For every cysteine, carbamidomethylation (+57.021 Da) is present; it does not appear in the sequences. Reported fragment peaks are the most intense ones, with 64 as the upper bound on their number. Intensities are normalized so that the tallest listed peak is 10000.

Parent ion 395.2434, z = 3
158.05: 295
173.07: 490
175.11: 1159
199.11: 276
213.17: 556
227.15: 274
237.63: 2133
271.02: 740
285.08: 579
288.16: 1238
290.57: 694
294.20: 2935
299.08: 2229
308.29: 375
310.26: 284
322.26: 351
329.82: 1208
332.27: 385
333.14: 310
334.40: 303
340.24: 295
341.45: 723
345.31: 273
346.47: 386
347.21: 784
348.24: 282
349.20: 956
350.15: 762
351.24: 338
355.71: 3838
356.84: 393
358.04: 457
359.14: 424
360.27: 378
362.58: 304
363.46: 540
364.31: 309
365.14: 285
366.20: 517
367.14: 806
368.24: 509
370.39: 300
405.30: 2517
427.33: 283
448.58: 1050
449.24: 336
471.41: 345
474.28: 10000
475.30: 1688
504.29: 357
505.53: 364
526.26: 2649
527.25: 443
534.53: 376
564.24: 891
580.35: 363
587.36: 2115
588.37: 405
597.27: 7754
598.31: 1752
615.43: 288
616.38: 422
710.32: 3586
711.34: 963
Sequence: KNPSVAIVSLR [very strong]
Calculated monoisotopic mass: 1182.7085 Da
Precursor mass error: -0.1 ppm
Intensity explained: 72%
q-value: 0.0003
From protein: RRM domain-containing protein (TCDM_04393, V5BL51)
Residues: 420-430
Neutral mass: 1182.708 Da
Stretches of unproven order: K1-P3, S4-V5
Explained peaks:
175.11: y1+
237.63: y4++
288.16: y2+
294.20: y5++
299.08: b6++
329.82: y6++
340.24: b3+
355.71: b7++
405.30: b8++
448.58: b9++
474.28: y4+
475.30: y4+ M+1
526.26: b5+
527.25: b5+ M+1
587.36: y5+
588.37: y5+ M+1
597.27: b6+
598.31: b6+ M+1
710.32: b7+
711.34: b7+ M+1

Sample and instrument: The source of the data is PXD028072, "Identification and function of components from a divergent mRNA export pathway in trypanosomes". Species: Trypanosoma cruzi Dm28c. Recorded for this sample: strain: Dm28c; treatment: pull-down bait TcSub2. The proteins underwent trypsin digestion. MS instrument: LTQ Orbitrap XL ETD. Fragments were measured at unit resolution, so match them within 0.5 m/z.